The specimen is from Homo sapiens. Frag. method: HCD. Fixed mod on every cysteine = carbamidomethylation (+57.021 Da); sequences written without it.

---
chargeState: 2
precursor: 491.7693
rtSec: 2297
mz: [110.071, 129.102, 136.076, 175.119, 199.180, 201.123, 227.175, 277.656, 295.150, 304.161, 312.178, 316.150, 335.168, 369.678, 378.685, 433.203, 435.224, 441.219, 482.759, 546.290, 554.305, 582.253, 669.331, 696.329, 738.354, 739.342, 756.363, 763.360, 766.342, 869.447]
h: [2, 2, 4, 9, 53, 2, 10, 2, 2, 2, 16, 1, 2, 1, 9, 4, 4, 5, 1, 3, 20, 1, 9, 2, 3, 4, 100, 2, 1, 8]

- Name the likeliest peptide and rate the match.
  LISDLEHR (very strong)

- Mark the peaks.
  175.12  y1
312.18  y2
441.22  y3
554.31  y4
277.66  y4²⁺
669.33  y5
335.17  y5²⁺
756.36  y6
378.69  y6²⁺
869.45  y7
435.22  y7²⁺
227.18  b2
295.15  y2-NH3
738.35  y6-H2O
739.34  y6-NH3
369.68  y6-H2O²⁺
199.18  a2
482.76  p-H2O²⁺
201.12  internal-IS
316.15  internal-ISD
110.07  Imm-H

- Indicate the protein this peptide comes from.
  Tripartite motif-containing protein 5 (TRIM5, Q9C035), residues 231 to 238.

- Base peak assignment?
  m/z 756.363: y6, the last 6 residues (SDLEHR), charge 1+.

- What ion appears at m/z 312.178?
  m/z 312.178, ion y2, the last 2 residues (HR), charge 1+.